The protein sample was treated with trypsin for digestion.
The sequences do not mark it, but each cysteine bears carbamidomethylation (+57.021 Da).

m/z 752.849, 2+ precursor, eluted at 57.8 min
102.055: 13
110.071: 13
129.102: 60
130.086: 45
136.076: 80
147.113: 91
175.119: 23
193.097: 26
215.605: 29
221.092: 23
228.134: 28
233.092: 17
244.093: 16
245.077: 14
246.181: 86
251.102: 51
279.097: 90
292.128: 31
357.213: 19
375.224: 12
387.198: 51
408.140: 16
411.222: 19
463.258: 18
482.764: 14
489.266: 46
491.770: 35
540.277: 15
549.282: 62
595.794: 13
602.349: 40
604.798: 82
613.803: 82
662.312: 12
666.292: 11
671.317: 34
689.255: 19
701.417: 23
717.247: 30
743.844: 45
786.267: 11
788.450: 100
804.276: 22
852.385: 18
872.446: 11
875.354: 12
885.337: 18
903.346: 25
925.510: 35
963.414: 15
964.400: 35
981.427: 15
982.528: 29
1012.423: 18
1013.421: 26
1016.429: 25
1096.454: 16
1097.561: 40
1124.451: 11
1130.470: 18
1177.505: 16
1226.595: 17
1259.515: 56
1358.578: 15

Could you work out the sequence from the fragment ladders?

The precursor ion at m/z 752.849 carries charge 2+, so its neutral mass is 1503.683 Da.

y series read C-terminus first; origin at water plus a proton (19.018):
y1 147.113: +128.095 = K
y2 246.181: +99.068 = V
y3 375.224: +129.043 = E
y4 489.266: +114.042 = N
y5 602.349: +113.083 = L/I
y6 701.417: +99.068 = V
y7 788.450: +87.033 = S
y8 925.510: +137.060 = H
y9 982.528: +57.018 = G
y10 1097.561: +115.033 = a mass that would fit D
y11 1226.595: +129.034 = E
From the last y ion to the intact peptide (MH+): 278.10 = a gap, perhaps D + Y, or F + M, or M + M(+15.99)

b series, read from the N-terminus, starting from a proton (1.007):
b2 279.097: +278.090 = a gap, perhaps D + Y, or F + M, or M + M(+15.99)
b3 408.140: +129.043 = E
b ion 717.247: +309.107 = an unresolved gap
b ion 804.276: +87.029 = S
b ion 903.346: +99.070 = V
b ion 1016.429: +113.083 = L/I
b ion 1130.470: +114.041 = N
b ion 1259.515: +129.045 = E
b ion 1358.578: +99.063 = V
What remains between the final b ion and the whole peptide (MH+, less water)? 128.10 = K

These steps get as far as {278.090}E{115.033}GHSVLNEVK, leaving the gaps open. I and L are not distinguished.

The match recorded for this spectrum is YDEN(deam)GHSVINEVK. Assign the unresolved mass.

YD weighs 278.090, for the gap of 278.090.
N(deam) weighs 115.027, for the gap of 115.033.
The whole peptide comes to 1503.684 Da, against 1503.683 measured.

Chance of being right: 99%
Ion assignments:
- 788.450: y7+
- 147.113: y1+
- 279.097: b2+
- 246.181: y2+
- 613.803: y11++
- 604.798: y11-H2O++
- 136.076: imm(Y)
- 549.282: y10++
- 129.102: y1-H2O+
- 1259.515: b11+
- 251.102: a2+
- 489.266: y4+
- 743.844: precursor-H2O++
- 130.086: y1-NH3+
- 602.349: y5+
- 1097.561: y10+
- 491.770: y9++
- 925.510: y8+
- 671.317: y12++
- 717.247: b6+
- 982.528: y9+
- 228.134: IN internal
- 903.346: b8+
- 1016.429: b9+
- 701.417: y6+
- 804.276: b7+
- 357.213: y3-H2O+
- 689.255: a6+
- 463.258: y8++
- 885.337: b8-H2O+
- 1130.470: b10+
- 1226.595: y11+
- 244.093: NE internal
- 408.140: b3+
- 1358.578: b12+
- 540.277: y10-H2O++
- 482.764: y9-H2O++
- 245.077: DE internal
- 110.071: imm(H)
- 102.055: imm(E)
- 875.354: a8+
- 375.224: y3+
- 662.312: y12-H2O++
- 786.267: b7-H2O+